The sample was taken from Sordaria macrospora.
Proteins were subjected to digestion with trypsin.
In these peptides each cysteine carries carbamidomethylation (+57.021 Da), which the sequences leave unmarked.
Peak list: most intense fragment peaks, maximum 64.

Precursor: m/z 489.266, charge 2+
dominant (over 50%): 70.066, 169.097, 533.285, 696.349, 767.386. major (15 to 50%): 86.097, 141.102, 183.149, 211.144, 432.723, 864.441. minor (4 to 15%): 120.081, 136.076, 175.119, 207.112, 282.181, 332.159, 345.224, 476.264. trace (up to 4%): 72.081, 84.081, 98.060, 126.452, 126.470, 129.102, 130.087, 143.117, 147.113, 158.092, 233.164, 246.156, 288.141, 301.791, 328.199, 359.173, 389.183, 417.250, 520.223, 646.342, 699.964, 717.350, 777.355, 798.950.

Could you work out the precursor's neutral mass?
It comes to 976.517 Da, via (m/z − 1.00728) × 2.

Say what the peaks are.
70.066 (immonium P) | 72.081 (immonium V) | 86.097 (immonium L/I) | 136.076 (immonium Y) | 141.102 (int. PA-CO) | 158.092 (y1-NH3) | 169.097 (int. PA) | 175.119 (y1) | 183.149 (a2) | 211.144 (b2) | 246.156 (y2) | 282.181 (b3) | 328.199 (y3-NH3) | 332.159 (int. PAY) | 345.224 (y3) | 359.173 (int. GMVA) | 389.183 (int. PAYG) | 432.723 (y8 2+) | 476.264 (y4) | 520.223 (int. PAYGM) | 533.285 (y5) | 696.349 (y6) | 767.386 (y7) | 864.441 (y8)

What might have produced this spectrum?
LPAYGMVAR
Conf.: 0.99

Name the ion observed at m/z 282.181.
m/z 282.181 is identified as b3, representing the first 3 residues (LPA), charge 1+.